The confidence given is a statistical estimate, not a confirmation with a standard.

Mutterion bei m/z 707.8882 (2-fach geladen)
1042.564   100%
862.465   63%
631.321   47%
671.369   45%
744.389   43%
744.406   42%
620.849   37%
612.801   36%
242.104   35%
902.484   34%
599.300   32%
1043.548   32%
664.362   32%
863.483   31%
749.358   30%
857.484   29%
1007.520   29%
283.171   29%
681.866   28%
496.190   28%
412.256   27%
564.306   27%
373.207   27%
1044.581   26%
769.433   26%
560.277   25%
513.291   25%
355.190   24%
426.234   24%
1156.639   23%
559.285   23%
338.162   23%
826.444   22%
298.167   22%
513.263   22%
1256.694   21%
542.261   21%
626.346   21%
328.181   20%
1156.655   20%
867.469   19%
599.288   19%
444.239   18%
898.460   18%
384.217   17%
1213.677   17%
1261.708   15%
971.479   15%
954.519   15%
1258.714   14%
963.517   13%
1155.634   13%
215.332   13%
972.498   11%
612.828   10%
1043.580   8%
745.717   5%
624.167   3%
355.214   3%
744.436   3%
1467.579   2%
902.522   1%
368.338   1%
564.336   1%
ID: [+57.0215]-TTLANLIAEHFK
Confidence in the match: high
PTMs: carbamidomethylation on the N-terminus; Elemental formula: C64H103N17O19; Error: +0.2 ppm; Bond coverage: 8 of 11; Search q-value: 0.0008; Protein: Adenylate kinase 9 (Ak9, G3UYQ4); Residues: 406-417; Species: Mus musculus; Measured neutral mass: 1413.762 Da; Residues whose order the peaks leave open: E9-K12
Explained peaks:
- b3, 373.207
- internal LANL, 412.256
- b4-H2O, 426.234
- b4, 444.239
- y4, 560.277
- y5, 631.321
- b6, 671.369
- y6, 744.406
- y7, 857.484
- y8-NH3, 954.519
- y9, 1042.564
- y10, 1155.634
- y11, 1256.694

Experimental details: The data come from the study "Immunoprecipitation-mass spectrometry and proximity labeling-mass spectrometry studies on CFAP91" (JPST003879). The biological source of the sample is Mus musculus. Experimental condition: method: nanoLC-MS/MS, timsTOF Pro. Cleaved with trypsin.